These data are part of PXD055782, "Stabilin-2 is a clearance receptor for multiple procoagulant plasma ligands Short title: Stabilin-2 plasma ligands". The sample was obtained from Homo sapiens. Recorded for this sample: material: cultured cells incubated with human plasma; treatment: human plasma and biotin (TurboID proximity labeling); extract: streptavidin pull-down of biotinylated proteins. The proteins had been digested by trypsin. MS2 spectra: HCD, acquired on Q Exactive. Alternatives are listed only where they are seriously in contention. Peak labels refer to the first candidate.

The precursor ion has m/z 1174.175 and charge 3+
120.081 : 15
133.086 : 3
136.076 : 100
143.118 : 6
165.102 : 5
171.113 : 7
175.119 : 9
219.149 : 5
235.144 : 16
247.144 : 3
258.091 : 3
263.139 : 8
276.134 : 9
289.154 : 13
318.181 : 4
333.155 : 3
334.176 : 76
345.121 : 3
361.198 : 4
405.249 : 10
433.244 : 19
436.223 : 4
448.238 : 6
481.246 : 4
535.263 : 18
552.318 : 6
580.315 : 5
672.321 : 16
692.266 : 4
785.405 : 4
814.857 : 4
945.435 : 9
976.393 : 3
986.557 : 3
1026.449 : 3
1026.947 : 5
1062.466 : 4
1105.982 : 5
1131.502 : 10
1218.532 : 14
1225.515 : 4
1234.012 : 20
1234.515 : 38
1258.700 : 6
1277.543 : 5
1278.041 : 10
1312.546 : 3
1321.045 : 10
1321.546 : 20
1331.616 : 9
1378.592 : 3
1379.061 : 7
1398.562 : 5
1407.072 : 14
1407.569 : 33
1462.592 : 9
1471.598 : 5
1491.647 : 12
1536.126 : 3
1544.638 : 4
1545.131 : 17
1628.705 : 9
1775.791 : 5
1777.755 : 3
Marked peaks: y1 175.119, y2 361.198, y4 535.263, y5 672.321, y6 785.405, y7 945.435, y9 1131.502, y10 1218.532, y11 1331.616, y12 1491.647, y13 1628.705, y13^2 814.857, y14 1775.791, y16^2 1026.449, y20^2 1234.012, y21^2 1277.543, y22^2 1321.045, y24^2 1407.072, y26^2 1544.638, b2 171.113, b3 334.176, b4 433.244, b5 580.315, y20-NH3^2 1225.515, y22-NH3^2 1312.546, y24-NH3^2 1398.562, y25-NH3^2 1462.592, y26-NH3^2 1536.126, a2 143.118, a4 405.249, a5 552.318, internal-VF-CO 219.149, internal-YV-CO 235.144, internal-VF 247.144, internal-PC(+57.02) 258.091, internal-YV 263.139, internal-FQ 276.134, internal-FQG 333.155, internal-SPC(+57.02) 345.121, internal-PC(+57.02)SAFE 692.266, immonium F 120.081, immonium Y 136.076, y16^2 13C 1026.947, y20^2 13C 1234.515, y21^2 13C 1278.041, y22^2 13C 1321.546, y24^2 13C 1407.569
Likeliest peptide: GLYVFQGDSSPC(+57.02)SAFEFHC(+57.02)LSGEC(+57.02)IHSSWR - 99%
Bond coverage: 21 of 29 | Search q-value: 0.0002 | From protein: Low-density lipoprotein receptor (LDLR, P01130) | Observed mass: 3519.503 Da